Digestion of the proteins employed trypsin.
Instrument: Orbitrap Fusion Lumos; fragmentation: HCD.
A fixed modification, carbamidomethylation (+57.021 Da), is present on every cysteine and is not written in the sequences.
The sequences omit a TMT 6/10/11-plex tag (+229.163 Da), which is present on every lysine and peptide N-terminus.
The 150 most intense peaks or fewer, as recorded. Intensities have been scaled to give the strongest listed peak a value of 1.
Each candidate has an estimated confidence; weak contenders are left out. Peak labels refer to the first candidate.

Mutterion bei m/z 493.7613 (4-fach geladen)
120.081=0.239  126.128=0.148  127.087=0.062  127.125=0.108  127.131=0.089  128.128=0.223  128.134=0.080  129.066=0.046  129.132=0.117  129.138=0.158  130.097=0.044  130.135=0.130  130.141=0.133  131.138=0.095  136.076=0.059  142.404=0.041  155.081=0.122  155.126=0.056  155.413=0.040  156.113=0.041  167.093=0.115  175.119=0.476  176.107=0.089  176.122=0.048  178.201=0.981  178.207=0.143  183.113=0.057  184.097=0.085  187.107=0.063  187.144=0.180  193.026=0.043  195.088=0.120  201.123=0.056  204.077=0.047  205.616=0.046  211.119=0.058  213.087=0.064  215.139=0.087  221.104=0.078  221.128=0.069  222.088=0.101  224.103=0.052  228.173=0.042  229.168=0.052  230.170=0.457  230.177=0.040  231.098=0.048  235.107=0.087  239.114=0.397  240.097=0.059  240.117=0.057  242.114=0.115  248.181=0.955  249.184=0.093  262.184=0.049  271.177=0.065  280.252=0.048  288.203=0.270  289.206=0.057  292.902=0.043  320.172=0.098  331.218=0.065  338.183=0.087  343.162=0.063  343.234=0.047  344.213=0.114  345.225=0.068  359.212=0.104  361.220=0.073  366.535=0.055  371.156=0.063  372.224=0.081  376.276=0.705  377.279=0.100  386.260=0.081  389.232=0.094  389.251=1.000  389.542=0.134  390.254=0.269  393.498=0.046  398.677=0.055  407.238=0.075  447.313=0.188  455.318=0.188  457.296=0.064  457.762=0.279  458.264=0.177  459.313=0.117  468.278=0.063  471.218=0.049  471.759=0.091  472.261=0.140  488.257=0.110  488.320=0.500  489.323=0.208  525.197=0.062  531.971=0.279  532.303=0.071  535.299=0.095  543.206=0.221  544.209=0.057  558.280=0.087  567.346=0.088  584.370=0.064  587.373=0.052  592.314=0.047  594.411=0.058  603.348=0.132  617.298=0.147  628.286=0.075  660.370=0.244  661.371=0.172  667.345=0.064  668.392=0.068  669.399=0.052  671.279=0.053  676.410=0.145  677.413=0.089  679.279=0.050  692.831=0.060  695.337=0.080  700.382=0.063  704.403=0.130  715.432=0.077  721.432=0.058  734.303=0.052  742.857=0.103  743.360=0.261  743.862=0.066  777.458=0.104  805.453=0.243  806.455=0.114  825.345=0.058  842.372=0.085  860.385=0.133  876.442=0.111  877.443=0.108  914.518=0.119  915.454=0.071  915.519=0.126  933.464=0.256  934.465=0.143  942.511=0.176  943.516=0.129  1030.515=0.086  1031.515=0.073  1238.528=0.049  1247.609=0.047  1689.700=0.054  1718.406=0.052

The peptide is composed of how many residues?
Residues: 16.

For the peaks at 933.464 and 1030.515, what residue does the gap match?
Observed difference: 97.051. Matching residue: proline (P). Residue mass: 97.053.

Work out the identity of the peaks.
- 389.25: y3+
- 488.32: y4+
- 175.12: y1+
- 230.17: tag ion
- 288.20: y2+
- 390.25: y3+ 13C
- 933.46: y9+
- 660.37: y6+
- 805.45: b5+
- 128.13: reporter
- 543.21: internal PGSEGD
- 489.32: y4+ 13C
- 942.51: b6+
- 661.37: y6+ 13C
- 129.14: reporter
- 126.13: reporter
- 934.47: y9+ 13C
- 130.14: reporter
- 603.35: y5+
- 130.14: reporter
- 943.52: b6+ 13C
- 915.52: a6+ 13C
- 914.52: a6+
- 129.13: reporter
- 242.11: internal PGS
- 806.46: b5+ 13C
- 876.44: y8+
- 127.13: reporter
- 877.44: y8+ 13C
- 777.46: a5+
- 742.86: b12++
- 320.17: internal HVT-H2O
- 131.14: reporter
- 471.76: b6++
- 127.13: reporter
- 567.35: b3+
- 338.18: internal HVT
- 1030.52: y10+
- 372.22: y3-NH3+
- 128.13: reporter
- 1031.52: y10+ 13C
- 915.45: y9-H2O+
- 668.39: b4+
- 271.18: y2-NH3+
- 331.22: b1+
- 371.16: internal PGSE
- 468.28: b2+
- 544.21: internal PGSEGD 13C
- 289.21: y2+ 13C
- 669.40: b4+ 13C
- 224.10: internal PGS-H2O
- 176.12: y1+ 13C
- 592.31: b9++

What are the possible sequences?
THVTHHPGSEGDVTLR (99%)